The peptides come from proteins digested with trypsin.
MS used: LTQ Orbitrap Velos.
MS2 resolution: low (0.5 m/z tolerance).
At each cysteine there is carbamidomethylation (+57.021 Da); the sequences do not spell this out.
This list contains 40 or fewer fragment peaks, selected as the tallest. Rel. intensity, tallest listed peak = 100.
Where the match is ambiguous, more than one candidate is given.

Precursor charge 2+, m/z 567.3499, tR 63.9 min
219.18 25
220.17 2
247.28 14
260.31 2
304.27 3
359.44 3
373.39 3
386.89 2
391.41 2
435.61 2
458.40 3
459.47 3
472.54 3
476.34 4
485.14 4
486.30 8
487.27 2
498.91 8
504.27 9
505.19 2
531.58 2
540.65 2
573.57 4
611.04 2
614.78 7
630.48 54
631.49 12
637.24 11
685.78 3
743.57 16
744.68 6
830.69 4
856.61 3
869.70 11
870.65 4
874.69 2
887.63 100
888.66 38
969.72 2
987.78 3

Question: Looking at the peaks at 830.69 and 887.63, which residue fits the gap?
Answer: The step is 56.94; glycine (G) has residue mass 57.02 and matches it.

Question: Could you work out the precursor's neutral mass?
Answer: By the relation M = (m/z − 1.00728) × 2, M is 1132.685 Da.

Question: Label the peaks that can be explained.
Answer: y2 260.31 | y3 359.44 | y4 472.54 | y5 573.57 | y6 630.48 | y7 743.57 | y8 830.69 | y9 887.63 | b2 247.28 | b3 304.27 | b4 391.41 | b5 504.27 | b9 874.69 | b10 987.78 | y9-H2O 869.70 | b4-H2O 373.39 | b5-H2O 486.30 | b9-H2O 856.61 | a2 219.18 | a5 476.34 | b5-H2O isotope 487.27 | b5 isotope 505.19 | y6 isotope 631.49 | y7 isotope 744.68 | y9 isotope 888.66

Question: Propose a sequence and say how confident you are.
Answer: FVGSLGTIVIK (confidence 99%)

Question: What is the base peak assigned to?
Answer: The ion y9 gives the peak at m/z 887.63; it corresponds to the last 9 residues (GSLGTIVIK), charge 1+.

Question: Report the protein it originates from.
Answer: Myotubularin-related protein 9 (MTMR9, A0A8V0YK87), residues 63 to 73 (other genes whose proteins hold it: 1).